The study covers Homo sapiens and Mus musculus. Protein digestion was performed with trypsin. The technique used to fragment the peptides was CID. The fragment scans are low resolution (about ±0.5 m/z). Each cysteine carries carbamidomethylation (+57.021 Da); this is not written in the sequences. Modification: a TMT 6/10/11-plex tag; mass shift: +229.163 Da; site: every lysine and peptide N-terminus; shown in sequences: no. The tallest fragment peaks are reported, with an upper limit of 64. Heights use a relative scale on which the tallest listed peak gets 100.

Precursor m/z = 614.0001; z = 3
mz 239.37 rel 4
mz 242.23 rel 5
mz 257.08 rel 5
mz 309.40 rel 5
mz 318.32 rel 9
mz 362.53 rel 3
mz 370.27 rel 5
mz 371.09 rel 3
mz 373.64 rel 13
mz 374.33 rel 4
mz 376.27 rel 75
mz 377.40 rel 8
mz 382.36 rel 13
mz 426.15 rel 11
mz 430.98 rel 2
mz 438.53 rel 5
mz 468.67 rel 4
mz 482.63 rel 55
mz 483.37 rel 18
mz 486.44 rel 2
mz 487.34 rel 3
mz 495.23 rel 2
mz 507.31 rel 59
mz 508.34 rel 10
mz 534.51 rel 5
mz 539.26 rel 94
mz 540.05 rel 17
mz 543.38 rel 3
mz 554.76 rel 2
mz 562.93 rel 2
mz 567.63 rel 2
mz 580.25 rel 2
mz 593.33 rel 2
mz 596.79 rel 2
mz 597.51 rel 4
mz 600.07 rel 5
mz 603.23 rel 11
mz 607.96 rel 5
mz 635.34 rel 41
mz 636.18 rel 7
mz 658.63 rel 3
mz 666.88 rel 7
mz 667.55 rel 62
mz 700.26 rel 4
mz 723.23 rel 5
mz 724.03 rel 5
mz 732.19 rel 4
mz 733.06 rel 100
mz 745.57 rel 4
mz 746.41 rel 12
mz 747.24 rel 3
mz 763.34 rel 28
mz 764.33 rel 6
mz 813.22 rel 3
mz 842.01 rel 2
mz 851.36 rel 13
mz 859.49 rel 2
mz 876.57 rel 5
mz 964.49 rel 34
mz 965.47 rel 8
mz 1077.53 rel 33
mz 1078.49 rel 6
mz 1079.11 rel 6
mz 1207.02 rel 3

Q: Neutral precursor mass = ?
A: First m/z − 1.00728, then × 3: 1838.978 Da.

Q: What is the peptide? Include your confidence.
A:
1) EGFCQLLQQMK	99%

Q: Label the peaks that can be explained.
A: {"y3++": 318.32, "y1": 376.27, "y1 isotope": 377.40, "y4++": 382.36, "b5++": 426.15, "b6++": 482.63, "y6++": 495.23, "y2": 507.31, "y2 isotope": 508.34, "b7++": 539.26, "b8++": 603.23, "y3": 635.34, "y3 isotope": 636.18, "b9++": 667.55, "b4": 723.23, "b10++": 733.06, "y4-NH3": 746.41, "y4-NH3 isotope": 747.24, "y4": 763.34, "y4 isotope": 764.33, "b5": 851.36, "y5-NH3": 859.49, "y5": 876.57, "b6": 964.49, "b6 isotope": 965.47, "b7": 1077.53, "b7 isotope": 1078.49}